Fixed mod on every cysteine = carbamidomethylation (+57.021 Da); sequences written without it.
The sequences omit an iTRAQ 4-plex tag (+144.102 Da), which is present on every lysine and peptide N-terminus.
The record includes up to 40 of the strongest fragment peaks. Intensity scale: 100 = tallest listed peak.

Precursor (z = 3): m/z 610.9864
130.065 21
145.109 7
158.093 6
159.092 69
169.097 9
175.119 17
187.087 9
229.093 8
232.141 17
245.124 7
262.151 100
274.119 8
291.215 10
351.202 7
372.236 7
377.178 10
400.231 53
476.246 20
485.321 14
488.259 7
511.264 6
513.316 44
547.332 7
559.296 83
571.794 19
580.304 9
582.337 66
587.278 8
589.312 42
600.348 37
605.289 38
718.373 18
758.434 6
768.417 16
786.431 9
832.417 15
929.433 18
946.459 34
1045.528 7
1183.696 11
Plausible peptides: {"SPAISWVNNLEVDSR": "near certain"}
Elemental formula: C77[13C]3H127N22[15N]O26
Calculated mass: 1829.9394 Da
Precursor error: -1.1 ppm
Matched intensity: 74%
Backbone bonds with an ion: 13 of 14
From protein: UDP-glucose:glycoprotein glucosyltransferase 1 (Uggt1, Q6P5E4)
Annotated peaks: tag ion = 145.109, y1-NH3 = 158.093, Imm-W = 159.092, internal PA = 169.097, y1 = 175.119, internal NN = 229.093, b1 = 232.141, y2-NH3 = 245.124, y2 = 262.151, internal SW = 274.119, a3 = 372.236, y3 = 377.178, b3 = 400.231, y4 = 476.246, a4 = 485.321, b4 = 513.316, b5-H2O = 582.337, y5-H2O = 587.278, b5 = 600.348, y5 = 605.289, y6 = 718.373, a6 = 758.434, b6-H2O = 768.417, b6 = 786.431, y7 = 832.417, y8-NH3 = 929.433, y8 = 946.459, y9 = 1045.528

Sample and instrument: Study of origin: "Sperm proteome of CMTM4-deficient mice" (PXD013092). Sample species: Mus musculus. Conditions of this sample: material: sperm; itraq mix: Cmtm4 knockout and wild type. The sample was digested using trypsin. The peptides were measured on Q Exactive.